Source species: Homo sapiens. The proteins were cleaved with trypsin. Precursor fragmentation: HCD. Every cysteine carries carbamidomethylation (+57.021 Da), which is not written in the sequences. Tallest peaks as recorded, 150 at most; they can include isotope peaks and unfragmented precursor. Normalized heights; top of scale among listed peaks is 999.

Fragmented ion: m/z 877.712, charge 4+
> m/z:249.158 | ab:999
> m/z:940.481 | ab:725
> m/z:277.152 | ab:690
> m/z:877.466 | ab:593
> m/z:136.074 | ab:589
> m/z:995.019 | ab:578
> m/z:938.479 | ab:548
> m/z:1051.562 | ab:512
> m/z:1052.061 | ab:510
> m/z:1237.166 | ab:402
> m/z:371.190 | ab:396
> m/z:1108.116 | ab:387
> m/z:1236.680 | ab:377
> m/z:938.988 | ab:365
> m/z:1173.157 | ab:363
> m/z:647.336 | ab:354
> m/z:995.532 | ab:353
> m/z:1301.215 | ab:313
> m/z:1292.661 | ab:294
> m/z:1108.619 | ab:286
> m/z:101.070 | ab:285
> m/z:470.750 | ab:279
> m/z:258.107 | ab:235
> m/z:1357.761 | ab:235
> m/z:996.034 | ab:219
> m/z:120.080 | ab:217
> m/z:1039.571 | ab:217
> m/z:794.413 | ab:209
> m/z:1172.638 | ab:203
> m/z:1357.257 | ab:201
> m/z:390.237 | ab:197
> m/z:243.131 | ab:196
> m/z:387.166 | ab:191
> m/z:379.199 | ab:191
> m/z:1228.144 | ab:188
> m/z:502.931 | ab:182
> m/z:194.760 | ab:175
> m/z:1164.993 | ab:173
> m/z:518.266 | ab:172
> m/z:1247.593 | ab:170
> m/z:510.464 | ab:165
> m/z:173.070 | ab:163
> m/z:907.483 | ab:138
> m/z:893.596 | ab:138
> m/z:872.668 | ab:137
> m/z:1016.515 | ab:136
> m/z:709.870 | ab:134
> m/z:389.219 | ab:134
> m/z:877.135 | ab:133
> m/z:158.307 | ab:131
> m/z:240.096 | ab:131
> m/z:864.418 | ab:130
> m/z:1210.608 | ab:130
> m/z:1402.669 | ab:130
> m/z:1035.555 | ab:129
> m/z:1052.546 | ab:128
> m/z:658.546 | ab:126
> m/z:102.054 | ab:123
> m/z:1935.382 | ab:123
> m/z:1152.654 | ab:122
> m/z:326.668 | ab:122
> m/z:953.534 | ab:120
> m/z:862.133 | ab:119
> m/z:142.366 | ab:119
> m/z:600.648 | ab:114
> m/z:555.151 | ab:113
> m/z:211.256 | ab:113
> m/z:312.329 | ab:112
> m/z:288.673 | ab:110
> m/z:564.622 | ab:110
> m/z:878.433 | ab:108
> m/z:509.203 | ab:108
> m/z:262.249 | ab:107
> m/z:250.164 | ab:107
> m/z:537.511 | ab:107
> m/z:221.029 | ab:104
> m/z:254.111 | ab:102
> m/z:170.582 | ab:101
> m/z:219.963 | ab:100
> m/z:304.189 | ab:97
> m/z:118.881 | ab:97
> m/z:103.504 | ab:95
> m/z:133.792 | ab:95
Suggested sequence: YILEQFLQQELLINITEHELVPEHVVMTK via the M+1 peak (about even) or YILEQFLQQ[Deamidated]ELLINITEHELVPEHVVMTK (less likely)
The 1 Da shift has two readings: isotope or deamidation.
Protein match: DNA-directed RNA polymerases I, II, and III subunit RPABC1 (POLR2E, P19388)
Residues: 125-153
Species: Homo sapiens
Observed mass: 3506.819 Da (M+1 peak)
Ions assigned for the leading candidate: [(101.070, "Q immonium"), (102.054, "E immonium"), (120.080, "F immonium"), (136.074, "Y immonium"), (240.096, "EQ-H2O internal"), (249.158, "a2+"), (250.164, "a2+ isotope"), (258.107, "EQ internal"), (277.152, "b2+"), (371.190, "LEQ internal"), (379.199, "y3+"), (389.219, "QFL internal"), (390.237, "b3+"), (470.750, "y8++"), (647.336, "b5+"), (709.870, "y12++"), (794.413, "b6+"), (877.466, "parent++++"), (907.483, "b7+"), (938.479, "y16++"), (938.988, "y16++ isotope"), (940.481, "y8+"), (995.019, "y17++"), (1035.555, "b8+"), (1039.571, "y9+"), (1051.562, "y18++"), (1052.061, "y18++ isotope"), (1108.116, "y19++"), (1108.619, "y19++ isotope"), (1152.654, "y10+"), (1172.638, "y20++"), (1228.144, "y21-NH3++"), (1236.680, "y21++"), (1292.661, "b10+"), (1357.257, "y23++"), (1357.761, "y23++ isotope")]